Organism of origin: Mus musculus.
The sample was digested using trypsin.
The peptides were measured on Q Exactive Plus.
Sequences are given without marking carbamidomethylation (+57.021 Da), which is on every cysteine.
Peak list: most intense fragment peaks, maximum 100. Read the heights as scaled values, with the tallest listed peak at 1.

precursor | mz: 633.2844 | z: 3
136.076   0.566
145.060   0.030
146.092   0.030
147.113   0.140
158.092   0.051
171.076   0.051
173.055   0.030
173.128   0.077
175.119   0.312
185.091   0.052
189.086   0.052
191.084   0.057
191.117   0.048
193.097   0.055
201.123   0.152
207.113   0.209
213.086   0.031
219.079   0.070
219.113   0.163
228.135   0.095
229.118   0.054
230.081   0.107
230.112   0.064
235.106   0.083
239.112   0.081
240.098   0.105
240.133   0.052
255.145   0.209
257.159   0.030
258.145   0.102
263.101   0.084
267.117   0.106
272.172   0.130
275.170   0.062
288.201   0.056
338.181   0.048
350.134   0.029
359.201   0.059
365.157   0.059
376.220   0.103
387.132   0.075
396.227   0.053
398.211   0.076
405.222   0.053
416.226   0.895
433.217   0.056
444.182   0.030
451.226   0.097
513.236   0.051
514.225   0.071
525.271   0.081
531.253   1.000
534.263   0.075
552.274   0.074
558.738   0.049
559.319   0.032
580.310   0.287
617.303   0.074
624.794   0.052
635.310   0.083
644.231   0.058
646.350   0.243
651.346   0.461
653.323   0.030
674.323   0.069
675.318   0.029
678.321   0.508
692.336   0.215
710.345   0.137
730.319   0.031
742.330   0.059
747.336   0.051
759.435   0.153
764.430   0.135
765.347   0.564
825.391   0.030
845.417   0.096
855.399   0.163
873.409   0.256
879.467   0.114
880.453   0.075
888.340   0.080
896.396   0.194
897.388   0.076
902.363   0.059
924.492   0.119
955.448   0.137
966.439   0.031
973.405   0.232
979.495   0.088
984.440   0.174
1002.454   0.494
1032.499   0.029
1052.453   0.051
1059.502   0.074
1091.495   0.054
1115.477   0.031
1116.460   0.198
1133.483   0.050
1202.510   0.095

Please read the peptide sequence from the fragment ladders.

Given a precursor m/z of 633.2844 and a charge of 3+, the neutral mass equals 1896.831 Da.

y ions read from the C-terminal end; the starting point is water plus a proton (19.018):
y1 175.119: +156.101 = R
y2 272.172: +97.053 = P
y3 359.201: +87.029 = S
y4 416.226: +57.025 = G
y5 531.253: +115.027 = maybe D
y6 678.321: +147.068 = F
y7 765.347: +87.026 = S
y8 896.396: +131.049 = M
Last y -> MH+ (whole peptide): 1001.44 = residues left unassigned

b series (read from the N-terminus; start 1.007, a proton):
b? 451.226: +450.219 = residues left unassigned
b? 552.274: +101.048 = T
b? 653.323: +101.049 = T
b? 710.345: +57.022 = G
b? 873.409: +163.064 = Y
b? 1002.454: +129.045 = E
b? 1133.483: +131.029 = M

Combined: (450.219 Da)TTGYEMSF(115.027 Da)GSPR. These steps give only the mass of each gap.

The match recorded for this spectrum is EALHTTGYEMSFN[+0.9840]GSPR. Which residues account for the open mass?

- EALH: calculated 450.223, observed 450.219
- N[+0.9840]: calculated 115.027, observed 115.027
The whole peptide comes to 1896.831 Da, against 1896.831 measured.

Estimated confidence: 99%
Peak labels: 136.076 (imm(Y)), 145.060 (int. GS), 158.092 (y1-NH3), 173.055 (int. N[+0.9840]G), 175.119 (y1), 185.091 (int. SP), 191.084 (int. MS-CO), 207.113 (int. SF-CO), 219.079 (int. MS), 235.106 (int. SF), 239.112 (int. HT), 255.145 (y2-NH3), 263.101 (int. FN[+0.9840]), 272.172 (y2), 350.134 (int. GYE), 359.201 (y3), 398.211 (y4-H2O), 416.226 (y4), 433.217 (b4-H2O), 451.226 (b4), 513.236 (y5-H2O), 514.225 (y5-NH3), 531.253 (y5), 534.263 (b5-H2O), 552.274 (b5), 635.310 (b6-H2O), 653.323 (b6), 678.321 (y6), 692.336 (b7-H2O), 710.345 (b7), 747.336 (y7-H2O), 765.347 (y7), 845.417 (a8), 855.399 (b8-H2O), 873.409 (b8), 896.396 (y8), 984.440 (b9-H2O), 1002.454 (b9), 1115.477 (b10-H2O), 1133.483 (b10), 1202.510 (b11-H2O)